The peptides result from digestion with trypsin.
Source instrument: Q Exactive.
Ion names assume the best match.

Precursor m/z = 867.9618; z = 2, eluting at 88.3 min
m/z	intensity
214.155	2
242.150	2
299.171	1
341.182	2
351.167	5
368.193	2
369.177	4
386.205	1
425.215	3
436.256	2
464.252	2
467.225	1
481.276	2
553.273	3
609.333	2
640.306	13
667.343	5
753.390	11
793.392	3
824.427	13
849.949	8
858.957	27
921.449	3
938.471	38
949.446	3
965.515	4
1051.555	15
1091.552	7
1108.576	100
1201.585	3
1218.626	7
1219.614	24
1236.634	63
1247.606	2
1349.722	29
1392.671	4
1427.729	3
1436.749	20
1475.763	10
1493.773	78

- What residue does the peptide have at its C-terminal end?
  R = arginine.

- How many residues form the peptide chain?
  16 residues long.

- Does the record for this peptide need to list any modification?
  Nope.

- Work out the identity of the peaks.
  a2: 214.155
b2: 242.150
b3: 299.171
b4-H2O: 368.193
b4-NH3: 369.177
b4: 386.205
y3: 425.215
b5-H2O: 481.276
y4: 553.273
b6-H2O: 609.333
y5: 640.306
b7-NH3: 667.343
y6: 753.390
y7: 824.427
p-H2O++: 858.957
y8-NH3: 921.449
y8: 938.471
b10-NH3: 965.515
y9: 1051.555
y10-NH3: 1091.552
y10: 1108.576
y11-H2O: 1218.626
y11-NH3: 1219.614
y11: 1236.634
y12: 1349.722
y13: 1436.749
y14-H2O: 1475.763
y14: 1493.773

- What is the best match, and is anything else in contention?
  #1 QLGSLQGLNALSQYSR (confidence 99%)

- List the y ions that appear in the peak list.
  y3, y4, y5, y6, y7, y8, y9, y10, y11, y12, y13 and y14.